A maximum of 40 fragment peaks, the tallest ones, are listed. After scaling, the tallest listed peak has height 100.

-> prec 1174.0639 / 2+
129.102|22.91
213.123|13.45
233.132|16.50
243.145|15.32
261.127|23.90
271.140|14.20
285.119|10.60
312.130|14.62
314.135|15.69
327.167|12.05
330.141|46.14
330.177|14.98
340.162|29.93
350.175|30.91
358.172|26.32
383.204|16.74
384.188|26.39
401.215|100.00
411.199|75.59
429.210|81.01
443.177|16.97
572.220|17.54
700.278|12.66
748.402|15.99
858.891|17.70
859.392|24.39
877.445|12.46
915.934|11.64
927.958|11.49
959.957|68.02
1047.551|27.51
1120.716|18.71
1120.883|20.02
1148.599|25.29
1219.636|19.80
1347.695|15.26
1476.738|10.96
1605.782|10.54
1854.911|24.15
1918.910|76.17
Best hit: ASGGGVPTDEEQATGLEREIM[+15.9949]IA 0.99
Molecular formula: C96H159N27O39S; Matched intensity: 76%; Bond coverage: 11 of 22; Precursor neutral mass: 2346.113 Da
Peak labels: 233.132: int(IM[+15.9949]-CO), 261.127: int(IM[+15.9949]), 271.140: int(GGGV), 312.130: b5-H2O, 314.135: int(PTD), 330.141: b5, 350.175: y3, 358.172: int(QATG), 401.215: a6, 411.199: b6-H2O, 429.210: b6, 443.177: int(PTDE), 572.220: int(PTDEE), 700.278: int(PTDEEQ), 748.402: y6, 877.445: y7, 927.958: y17-CH4SO^2, 959.957: y17^2, 1047.551: y9, 1148.599: y10, 1219.636: y11, 1347.695: y12, 1476.738: y13, 1605.782: y14, 1854.911: y17-CH4SO, 1918.910: y17

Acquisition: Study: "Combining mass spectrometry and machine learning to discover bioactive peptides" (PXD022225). The sample analysed here came from Mus musculus. Conditions of this sample: material: brain; strain: C57BL/KS; genotype: Lepr db/+; health: lean control; time: age 15 weeks. Protease: none. The spectra were recorded with HCD fragmentation.